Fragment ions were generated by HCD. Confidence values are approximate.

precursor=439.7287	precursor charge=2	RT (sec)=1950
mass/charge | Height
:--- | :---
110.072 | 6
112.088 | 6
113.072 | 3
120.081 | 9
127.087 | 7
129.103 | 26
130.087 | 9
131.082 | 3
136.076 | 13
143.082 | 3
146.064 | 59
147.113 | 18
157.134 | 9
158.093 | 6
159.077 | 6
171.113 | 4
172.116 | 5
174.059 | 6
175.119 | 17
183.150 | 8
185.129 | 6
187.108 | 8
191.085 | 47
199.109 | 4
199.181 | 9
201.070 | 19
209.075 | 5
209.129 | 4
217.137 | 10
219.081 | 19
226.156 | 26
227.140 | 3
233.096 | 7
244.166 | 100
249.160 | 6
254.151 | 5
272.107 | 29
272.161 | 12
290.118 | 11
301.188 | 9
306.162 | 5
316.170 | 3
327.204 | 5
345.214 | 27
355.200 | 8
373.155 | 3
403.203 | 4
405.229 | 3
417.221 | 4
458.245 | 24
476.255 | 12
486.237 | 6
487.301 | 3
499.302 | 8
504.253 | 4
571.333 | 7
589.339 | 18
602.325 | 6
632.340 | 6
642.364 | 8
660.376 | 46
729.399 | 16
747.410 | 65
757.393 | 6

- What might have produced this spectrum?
  MSALMTPK (0.99)

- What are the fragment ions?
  {"129.103": "y1-18", "130.087": "y1-17", "131.082": "internal SA-28", "147.113": "y1", "157.134": "internal AL-28", "159.077": "internal SA", "171.113": "internal TP-28", "185.129": "internal AL", "191.085": "a2", "199.109": "internal TP", "201.070": "b2-18", "219.081": "b2", "226.156": "y2-18", "227.140": "y2-17", "233.096": "internal MT", "244.166": "y2", "254.151": "internal SAL-18", "272.107": "b3-18", "272.161": "internal SAL", "290.118": "b3", "316.170": "internal ALM", "327.204": "y3-18", "345.214": "y3", "403.203": "b4", "417.221": "internal ALMT", "458.245": "y4-18", "476.255": "y4", "571.333": "y5-18", "589.339": "y5", "642.364": "y6-18", "660.376": "y6", "729.399": "y7-18", "747.410": "y7"}

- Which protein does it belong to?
  DNA-(apurinic or apyrimidinic site) endonuclease 2 (APEX2, Q9UBZ4), residues 418 to 425.

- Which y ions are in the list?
  y1, y2, y3, y4, y5, y6 and y7.

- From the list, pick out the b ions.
  b2, b3 and b4.

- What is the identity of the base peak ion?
  m/z 244.166 corresponds to y2, i.e. the last 2 residues (PK), charge 1+.